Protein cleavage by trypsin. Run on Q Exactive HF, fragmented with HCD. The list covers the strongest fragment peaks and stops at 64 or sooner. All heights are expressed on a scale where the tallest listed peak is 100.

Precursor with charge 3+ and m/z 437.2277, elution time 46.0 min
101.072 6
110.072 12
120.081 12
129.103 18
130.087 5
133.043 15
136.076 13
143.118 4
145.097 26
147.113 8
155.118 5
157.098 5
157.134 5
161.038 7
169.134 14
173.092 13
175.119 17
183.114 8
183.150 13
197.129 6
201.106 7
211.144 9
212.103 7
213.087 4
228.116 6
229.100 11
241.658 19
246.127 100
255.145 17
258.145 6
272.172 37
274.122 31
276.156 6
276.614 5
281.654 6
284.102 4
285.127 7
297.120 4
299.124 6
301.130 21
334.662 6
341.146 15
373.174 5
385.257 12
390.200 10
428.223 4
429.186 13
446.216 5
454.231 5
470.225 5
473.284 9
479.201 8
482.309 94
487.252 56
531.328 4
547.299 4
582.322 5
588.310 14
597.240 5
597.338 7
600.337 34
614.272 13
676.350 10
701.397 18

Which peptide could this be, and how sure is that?
YHQQGVDPLPR
ID confidence: very high

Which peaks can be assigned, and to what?
101.072: Imm-Q, 110.072: Imm-H, 136.076: Imm-Y, 175.119: y1+, 241.658: y4++, 255.145: y2-NH3+, 272.172: y2+, 299.124: b5-NH3++, 301.130: b2+, 385.257: y3+, 429.186: b3+, 482.309: y4+, 597.240: b5-NH3+, 597.338: y5+, 614.272: b5+